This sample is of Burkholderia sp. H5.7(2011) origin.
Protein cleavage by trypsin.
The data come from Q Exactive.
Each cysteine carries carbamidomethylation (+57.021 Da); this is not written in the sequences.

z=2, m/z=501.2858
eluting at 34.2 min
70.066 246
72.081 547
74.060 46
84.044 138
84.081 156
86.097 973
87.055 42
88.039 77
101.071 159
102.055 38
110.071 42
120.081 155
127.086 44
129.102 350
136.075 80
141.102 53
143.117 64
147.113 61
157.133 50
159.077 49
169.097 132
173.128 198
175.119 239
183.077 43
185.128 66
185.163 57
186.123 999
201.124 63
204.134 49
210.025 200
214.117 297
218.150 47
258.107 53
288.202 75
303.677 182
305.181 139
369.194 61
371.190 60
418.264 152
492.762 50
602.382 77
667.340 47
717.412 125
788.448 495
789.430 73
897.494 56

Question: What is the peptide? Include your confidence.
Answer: NVADAIISAK
ID confidence: very high, 99%
Lower-ranked matches: none in contention

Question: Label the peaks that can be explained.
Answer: 147.113 -> y1+ | 218.150 -> y2+ | 305.181 -> y3+ | 418.264 -> y4+ | 602.382 -> y6+ | 717.412 -> y7+ | 788.448 -> y8+ | 214.117 -> b2+ | 129.102 -> y1-H2O+ | 201.124 -> y2-NH3+ | 87.055 -> a1+ | 186.123 -> a2+ | 157.133 -> internal AI-CO | 159.077 -> internal SA | 185.128 -> internal AI | 258.107 -> internal ADA | 371.190 -> internal ADAI | 72.081 -> immonium V | 84.081 -> immonium K-NH3 | 86.097 -> immonium L/I | 88.039 -> immonium D

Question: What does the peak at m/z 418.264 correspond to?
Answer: m/z 418.264 is y4+: the last 4 residues (ISAK), charge 1+.

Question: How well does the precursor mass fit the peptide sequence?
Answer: The deviation from the calculated m/z of 501.2849 is +1.7 ppm.